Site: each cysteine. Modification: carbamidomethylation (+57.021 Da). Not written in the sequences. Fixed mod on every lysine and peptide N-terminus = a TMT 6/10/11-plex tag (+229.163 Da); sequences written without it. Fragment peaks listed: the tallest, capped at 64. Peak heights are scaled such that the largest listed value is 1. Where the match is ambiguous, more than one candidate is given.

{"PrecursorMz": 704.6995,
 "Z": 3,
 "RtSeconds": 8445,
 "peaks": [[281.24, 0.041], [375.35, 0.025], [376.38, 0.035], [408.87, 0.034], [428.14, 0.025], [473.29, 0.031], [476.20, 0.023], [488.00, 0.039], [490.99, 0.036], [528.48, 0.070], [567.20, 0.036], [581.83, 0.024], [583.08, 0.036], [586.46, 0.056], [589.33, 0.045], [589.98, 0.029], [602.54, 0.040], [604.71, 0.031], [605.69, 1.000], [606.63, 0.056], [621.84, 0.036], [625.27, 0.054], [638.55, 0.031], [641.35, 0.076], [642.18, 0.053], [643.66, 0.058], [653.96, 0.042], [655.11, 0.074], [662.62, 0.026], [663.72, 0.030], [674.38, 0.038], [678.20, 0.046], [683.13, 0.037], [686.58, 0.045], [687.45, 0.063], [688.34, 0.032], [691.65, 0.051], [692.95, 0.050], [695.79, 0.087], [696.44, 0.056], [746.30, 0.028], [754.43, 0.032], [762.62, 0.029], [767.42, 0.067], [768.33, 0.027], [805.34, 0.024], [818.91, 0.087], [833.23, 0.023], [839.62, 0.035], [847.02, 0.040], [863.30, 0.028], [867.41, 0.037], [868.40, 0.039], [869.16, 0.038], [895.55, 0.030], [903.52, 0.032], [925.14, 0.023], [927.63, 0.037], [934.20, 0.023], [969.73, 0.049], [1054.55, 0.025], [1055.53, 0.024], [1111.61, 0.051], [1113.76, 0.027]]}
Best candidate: FLTEFINDDAQITEAR - fairly confident
Elemental formula: C91[13C]4H147N22[15N]O31
Cleavages seen: 5 of 15
Protein match: Epsin (PAPYR_635, A0ABQ8UU48)
Order taken from the database: F1-F5, I6-D8, D9-Q11, E14-R16
Labelled peaks: b8++ 605.69; b12++ 818.91; y5 589.33; b5 867.41; y8 903.52; y3 375.35; y4 476.20

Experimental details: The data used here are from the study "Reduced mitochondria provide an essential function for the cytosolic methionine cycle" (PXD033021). Origin (species): Paratrimastix pyriformis. The sample: material: cells; tmt channels: differential centrifugation subcellular fractions (LOPIT). Cleaved with trypsin. Tandem mass spectra were obtained on Orbitrap Fusion by means of CID fragmentation. Fragment tolerance: 0.5 m/z.